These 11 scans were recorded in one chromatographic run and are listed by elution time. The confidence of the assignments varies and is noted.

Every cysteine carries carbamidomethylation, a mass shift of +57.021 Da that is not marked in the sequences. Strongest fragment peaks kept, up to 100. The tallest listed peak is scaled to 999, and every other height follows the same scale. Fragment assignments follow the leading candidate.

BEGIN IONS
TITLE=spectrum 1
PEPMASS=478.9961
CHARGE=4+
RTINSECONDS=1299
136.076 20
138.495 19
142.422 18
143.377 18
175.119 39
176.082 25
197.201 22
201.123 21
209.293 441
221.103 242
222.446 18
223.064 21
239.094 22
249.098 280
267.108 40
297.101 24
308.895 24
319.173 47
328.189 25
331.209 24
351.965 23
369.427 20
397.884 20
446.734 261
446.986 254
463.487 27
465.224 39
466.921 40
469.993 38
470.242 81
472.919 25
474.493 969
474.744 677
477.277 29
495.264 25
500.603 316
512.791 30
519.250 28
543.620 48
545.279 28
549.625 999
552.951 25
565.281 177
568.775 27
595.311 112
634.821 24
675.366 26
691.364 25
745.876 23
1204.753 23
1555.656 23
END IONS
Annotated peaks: y1 = 175.119, b2-H2O = 249.098, b2 = 267.108, y3 = 319.173, y15^4 = 446.734, y15^4+i = 446.986, y12^3 = 466.921, prec-H2O^4 = 474.493, prec-NH3^4 = 474.744, y13^3 = 500.603, y5 = 519.250, y14^3 = 549.625, y10^2 = 565.281, y15^3 = 595.311, y11-NH3^2 = 634.821, y12-NH3^2 = 691.364
First choice: EHFTIRPVREEAEGSR (90%)
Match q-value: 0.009
Organism: Cupriavidus necator
Measured neutral mass: 1911.955 Da

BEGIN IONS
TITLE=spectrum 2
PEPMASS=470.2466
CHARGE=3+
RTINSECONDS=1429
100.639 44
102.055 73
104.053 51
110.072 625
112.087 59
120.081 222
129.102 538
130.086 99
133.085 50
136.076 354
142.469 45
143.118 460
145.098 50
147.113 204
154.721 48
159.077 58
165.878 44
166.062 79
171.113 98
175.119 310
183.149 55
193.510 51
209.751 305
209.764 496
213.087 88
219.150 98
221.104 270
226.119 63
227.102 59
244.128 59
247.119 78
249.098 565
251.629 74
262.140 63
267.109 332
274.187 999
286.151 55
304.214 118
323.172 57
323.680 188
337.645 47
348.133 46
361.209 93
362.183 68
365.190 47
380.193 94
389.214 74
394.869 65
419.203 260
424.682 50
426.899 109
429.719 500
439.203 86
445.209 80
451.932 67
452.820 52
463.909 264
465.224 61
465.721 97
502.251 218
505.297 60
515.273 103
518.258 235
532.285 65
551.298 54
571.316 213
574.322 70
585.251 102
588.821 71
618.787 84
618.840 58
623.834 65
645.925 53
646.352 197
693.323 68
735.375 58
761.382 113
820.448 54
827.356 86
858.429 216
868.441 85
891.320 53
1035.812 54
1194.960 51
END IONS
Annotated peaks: none
First choice: unidentified
Measured neutral mass: 1407.718 Da

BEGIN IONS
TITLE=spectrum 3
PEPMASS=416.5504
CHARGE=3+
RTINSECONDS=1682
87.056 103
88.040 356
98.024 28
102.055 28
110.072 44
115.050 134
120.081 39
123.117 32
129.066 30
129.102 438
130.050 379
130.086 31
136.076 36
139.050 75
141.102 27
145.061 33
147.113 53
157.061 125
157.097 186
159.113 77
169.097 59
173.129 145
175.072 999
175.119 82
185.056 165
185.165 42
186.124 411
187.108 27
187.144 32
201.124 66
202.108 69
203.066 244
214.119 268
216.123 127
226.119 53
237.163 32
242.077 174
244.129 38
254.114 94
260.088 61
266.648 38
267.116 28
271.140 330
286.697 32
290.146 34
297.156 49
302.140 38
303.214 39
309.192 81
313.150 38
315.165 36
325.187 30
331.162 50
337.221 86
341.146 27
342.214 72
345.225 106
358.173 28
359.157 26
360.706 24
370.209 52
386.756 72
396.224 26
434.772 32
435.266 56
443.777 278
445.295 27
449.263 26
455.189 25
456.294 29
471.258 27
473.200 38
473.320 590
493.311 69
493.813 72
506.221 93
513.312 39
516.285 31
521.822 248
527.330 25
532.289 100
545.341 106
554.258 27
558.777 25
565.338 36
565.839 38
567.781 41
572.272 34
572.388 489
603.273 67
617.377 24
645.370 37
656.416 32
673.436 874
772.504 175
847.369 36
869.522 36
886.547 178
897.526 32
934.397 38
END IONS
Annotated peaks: imm. D = 88.040, imm. E = 102.055, imm. F = 120.081, y1 = 175.119, b4^2 = 266.648, y2 = 290.146, y5^2 = 302.140, y4 = 506.221, b4 = 532.289, y9-H2O^2 = 558.777, y9^2 = 567.781, y5 = 603.273, a5 = 617.377, b5 = 645.370
First choice: LFRDLPSEDR (70%); else other (30%)
Measured neutral mass: 1246.629 Da
Likely also present: DSGVNVTVGLRK [z=3] - y1 = 147.113, b2 = 203.066, b3 = 260.088, y2 = 303.214, b4 = 359.157, b5 = 473.200, y4 = 473.320, y5 = 572.388, y6 = 673.436, y7 = 772.504, y8 = 886.547

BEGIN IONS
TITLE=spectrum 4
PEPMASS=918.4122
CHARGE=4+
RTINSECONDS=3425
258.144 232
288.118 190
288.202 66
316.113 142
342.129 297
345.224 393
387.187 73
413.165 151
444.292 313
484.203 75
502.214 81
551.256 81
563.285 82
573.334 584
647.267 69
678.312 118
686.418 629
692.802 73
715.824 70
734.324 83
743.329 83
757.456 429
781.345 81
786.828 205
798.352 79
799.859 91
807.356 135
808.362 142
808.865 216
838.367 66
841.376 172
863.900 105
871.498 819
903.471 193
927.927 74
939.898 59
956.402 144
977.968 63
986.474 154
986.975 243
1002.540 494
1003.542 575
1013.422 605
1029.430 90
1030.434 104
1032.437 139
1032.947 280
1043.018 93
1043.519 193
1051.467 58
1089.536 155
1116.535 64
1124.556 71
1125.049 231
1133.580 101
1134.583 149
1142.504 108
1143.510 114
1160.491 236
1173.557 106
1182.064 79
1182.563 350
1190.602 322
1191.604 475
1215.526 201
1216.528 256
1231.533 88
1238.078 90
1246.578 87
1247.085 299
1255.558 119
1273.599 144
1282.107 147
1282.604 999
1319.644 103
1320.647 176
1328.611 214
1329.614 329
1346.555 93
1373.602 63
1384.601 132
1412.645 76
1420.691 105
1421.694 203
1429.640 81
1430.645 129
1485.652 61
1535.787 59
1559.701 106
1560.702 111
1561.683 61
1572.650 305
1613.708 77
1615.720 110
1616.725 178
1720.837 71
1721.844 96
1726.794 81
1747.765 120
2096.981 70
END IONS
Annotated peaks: none
First choice: none found
Measured neutral mass: 3669.620 Da

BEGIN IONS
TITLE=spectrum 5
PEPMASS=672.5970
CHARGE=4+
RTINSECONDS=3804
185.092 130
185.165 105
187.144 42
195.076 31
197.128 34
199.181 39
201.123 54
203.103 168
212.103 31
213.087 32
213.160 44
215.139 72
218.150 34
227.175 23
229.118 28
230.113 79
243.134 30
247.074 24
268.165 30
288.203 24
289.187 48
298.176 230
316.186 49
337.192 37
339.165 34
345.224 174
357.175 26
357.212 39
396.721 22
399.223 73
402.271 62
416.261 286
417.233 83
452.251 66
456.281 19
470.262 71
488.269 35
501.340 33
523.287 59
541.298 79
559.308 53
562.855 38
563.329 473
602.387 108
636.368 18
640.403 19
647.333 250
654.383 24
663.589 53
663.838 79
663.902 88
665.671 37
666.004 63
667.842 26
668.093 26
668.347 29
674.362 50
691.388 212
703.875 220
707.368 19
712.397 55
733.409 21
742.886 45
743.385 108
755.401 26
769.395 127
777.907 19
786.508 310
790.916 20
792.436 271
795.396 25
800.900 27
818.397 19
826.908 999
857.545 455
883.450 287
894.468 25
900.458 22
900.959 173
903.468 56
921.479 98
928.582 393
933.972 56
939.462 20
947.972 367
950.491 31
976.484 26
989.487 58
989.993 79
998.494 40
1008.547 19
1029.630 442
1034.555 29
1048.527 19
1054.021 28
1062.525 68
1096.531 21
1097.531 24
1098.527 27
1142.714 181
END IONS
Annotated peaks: none
First choice: not identified
Measured neutral mass: 2686.359 Da
Part of the spectrum fits: TTLTAAIATVLAAK [z=2] - b2 = 203.103, y2 = 218.150, y3 = 289.187, b3 = 316.186, y4 = 402.271, b4 = 417.233, b5 = 488.269, y5 = 501.340, b6 = 559.308, y6 = 602.387, y8 = 786.508, y9 = 857.545, y10 = 928.582, y11 = 1029.630, y12 = 1142.714

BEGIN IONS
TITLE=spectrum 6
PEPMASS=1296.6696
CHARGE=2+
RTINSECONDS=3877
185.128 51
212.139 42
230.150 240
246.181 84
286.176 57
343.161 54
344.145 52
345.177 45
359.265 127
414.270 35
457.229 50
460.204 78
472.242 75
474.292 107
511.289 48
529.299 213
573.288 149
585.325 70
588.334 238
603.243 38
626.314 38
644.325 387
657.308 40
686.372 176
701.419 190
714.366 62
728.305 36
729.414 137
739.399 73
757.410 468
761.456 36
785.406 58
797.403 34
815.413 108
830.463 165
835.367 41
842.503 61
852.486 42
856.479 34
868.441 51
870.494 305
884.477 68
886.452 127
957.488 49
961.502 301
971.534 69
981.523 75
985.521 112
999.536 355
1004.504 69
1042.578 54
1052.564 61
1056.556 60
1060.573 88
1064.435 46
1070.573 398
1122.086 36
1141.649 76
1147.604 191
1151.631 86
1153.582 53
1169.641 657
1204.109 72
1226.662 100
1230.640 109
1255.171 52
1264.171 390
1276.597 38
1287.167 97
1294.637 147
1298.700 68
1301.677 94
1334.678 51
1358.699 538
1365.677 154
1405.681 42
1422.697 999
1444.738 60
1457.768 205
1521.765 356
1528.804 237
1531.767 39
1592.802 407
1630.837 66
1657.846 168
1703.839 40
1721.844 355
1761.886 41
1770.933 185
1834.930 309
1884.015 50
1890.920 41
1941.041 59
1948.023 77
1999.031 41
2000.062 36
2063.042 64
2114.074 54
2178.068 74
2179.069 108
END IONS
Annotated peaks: b6 = 657.308, y5 = 701.419, y6 = 830.463, y9 = 1153.582, y22-H2O^2 = 1230.640
First choice: NPGMTRVLTGEALVGEHERLQER (60%); else other (40%)
Measured neutral mass: 2591.325 Da

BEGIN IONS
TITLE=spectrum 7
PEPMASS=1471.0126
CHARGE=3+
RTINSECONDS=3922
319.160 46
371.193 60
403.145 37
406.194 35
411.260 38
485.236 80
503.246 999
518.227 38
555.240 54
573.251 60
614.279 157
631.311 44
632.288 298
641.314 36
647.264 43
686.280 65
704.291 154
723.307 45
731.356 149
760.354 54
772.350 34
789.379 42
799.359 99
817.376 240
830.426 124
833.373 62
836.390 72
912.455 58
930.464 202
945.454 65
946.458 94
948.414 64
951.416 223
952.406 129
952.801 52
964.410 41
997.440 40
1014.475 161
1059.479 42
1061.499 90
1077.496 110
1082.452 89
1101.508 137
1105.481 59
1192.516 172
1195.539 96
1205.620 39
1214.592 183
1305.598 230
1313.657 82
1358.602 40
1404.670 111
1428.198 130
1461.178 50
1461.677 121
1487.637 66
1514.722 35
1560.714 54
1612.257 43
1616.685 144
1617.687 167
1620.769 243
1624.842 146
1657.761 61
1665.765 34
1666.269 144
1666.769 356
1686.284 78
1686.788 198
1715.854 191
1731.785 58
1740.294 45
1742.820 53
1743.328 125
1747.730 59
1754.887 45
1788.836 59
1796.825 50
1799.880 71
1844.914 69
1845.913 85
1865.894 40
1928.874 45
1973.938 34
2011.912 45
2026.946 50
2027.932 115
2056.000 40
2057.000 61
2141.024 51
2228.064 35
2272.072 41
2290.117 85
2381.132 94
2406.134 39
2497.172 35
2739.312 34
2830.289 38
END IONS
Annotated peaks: y3 = 319.160, b4 = 371.193, internal-EASD = 403.145, y4 = 406.194, internal-PTLV = 411.260, y5-H2O = 485.236, y5 = 503.246, b6-H2O = 555.240, b6 = 573.251, y6-H2O = 614.279, y6 = 632.288, b7-H2O = 686.280, b7 = 704.291, y7 = 731.356, a8 = 789.379, b8-H2O = 799.359, b8 = 817.376, y8 = 830.426, b9-H2O = 912.455, b9 = 930.464, y9 = 945.454, b10-H2O = 1059.479, b10 = 1077.496, y10 = 1105.481, y32-H2O^2 = 1788.836, y36-H2O^2 = 2011.912
First choice: GIEASDMLLM(ox)P(ox)DPNTANVDPFYEEPTLVLTCDVVEPSDGK (25%); else GIEASDMLLM(ox)PDP(ox)NTANVDPFYEEPTLVLTCDVVEPSDGK (25%); else GIEASDMLLM(ox)PDPNTANVDPFYEEP(ox)TLVLTCDVVEPSDGK (15%); else GIEASDMLLM(ox)PDPNTANVDP(ox)FYEEPTLVLTCDVVEPSDGK (15%)
Same sequence; the site is what is uncertain.
Organism: Cupriavidus necator
Measured neutral mass: 4410.016 Da

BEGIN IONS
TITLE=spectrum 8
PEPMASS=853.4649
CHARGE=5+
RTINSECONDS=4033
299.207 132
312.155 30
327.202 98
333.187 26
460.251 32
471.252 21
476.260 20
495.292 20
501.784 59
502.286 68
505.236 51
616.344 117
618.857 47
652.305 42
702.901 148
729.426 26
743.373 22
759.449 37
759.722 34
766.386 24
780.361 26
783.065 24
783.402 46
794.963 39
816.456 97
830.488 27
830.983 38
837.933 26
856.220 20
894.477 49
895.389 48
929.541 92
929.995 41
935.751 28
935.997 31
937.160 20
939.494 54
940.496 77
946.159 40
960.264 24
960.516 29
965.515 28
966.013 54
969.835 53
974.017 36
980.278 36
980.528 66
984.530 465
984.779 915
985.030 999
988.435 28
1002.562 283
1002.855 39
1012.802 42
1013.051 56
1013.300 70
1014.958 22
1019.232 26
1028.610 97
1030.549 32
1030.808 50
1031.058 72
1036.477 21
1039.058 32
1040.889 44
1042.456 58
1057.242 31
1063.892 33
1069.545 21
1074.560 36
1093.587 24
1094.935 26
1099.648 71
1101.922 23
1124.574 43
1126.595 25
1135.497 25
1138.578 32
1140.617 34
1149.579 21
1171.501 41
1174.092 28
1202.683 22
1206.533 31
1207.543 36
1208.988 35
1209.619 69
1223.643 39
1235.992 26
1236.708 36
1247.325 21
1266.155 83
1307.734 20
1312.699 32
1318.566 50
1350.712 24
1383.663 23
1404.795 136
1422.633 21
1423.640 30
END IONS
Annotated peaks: none
First choice: no reliable match
Measured neutral mass: 4262.288 Da

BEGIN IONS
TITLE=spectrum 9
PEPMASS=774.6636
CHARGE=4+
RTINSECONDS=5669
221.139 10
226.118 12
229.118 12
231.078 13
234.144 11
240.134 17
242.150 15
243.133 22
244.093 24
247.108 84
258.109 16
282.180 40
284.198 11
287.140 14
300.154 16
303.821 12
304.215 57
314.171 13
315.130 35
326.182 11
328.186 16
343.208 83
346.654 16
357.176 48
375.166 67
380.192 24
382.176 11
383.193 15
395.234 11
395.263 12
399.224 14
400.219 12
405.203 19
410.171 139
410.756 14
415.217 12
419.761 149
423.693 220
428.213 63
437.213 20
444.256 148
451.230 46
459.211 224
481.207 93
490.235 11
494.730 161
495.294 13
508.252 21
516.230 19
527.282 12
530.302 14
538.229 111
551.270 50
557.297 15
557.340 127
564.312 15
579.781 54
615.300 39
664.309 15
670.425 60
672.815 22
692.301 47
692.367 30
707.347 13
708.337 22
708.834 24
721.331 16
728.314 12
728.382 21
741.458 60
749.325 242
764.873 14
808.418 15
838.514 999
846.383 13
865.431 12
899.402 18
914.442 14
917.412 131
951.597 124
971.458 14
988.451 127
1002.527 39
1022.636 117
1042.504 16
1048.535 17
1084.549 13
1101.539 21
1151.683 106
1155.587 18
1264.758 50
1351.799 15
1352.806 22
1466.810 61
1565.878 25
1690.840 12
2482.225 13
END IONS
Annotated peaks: none
First choice: unassigned
Measured neutral mass: 3094.625 Da

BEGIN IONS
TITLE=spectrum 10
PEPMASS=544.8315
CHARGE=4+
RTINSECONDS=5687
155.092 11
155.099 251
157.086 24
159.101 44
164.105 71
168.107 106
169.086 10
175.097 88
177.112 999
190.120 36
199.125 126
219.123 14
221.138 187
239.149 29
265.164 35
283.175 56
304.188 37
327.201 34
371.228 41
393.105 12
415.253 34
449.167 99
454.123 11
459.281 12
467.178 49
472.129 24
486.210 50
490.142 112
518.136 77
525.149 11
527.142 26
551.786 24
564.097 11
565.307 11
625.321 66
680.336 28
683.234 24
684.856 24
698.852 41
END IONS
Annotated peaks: none
First choice: none found
Measured neutral mass: 2175.297 Da

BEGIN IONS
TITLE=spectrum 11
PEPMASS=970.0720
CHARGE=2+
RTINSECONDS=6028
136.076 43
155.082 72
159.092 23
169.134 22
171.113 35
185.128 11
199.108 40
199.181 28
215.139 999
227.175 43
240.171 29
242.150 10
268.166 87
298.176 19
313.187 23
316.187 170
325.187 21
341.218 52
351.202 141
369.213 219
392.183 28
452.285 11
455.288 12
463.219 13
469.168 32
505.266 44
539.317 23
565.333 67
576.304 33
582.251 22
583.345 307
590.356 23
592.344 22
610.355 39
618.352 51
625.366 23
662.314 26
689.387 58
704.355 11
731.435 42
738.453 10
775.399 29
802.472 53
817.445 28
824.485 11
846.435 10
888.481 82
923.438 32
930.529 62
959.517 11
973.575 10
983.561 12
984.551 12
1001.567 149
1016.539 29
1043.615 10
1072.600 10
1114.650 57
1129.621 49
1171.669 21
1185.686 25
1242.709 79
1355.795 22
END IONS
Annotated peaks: none
First choice: none found
Measured neutral mass: 1938.129 Da

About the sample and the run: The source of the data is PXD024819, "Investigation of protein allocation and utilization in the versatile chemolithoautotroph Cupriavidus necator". The sample under study is from Cupriavidus necator H16. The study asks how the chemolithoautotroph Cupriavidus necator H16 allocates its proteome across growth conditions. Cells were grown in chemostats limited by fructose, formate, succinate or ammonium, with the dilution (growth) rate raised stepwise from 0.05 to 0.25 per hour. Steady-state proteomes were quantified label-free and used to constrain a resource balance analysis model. Experimental condition: strain: H16 (DSM 428); genome: GCA_000009285.2; material: whole cells; setting: chemostat steady state; medium: minimal medium, ammonium limitation (fructose carbon source); dilution rate: 0.20 per hour. The protease used was trypsin. Spectra were recorded on Q Exactive HF using HCD fragmentation.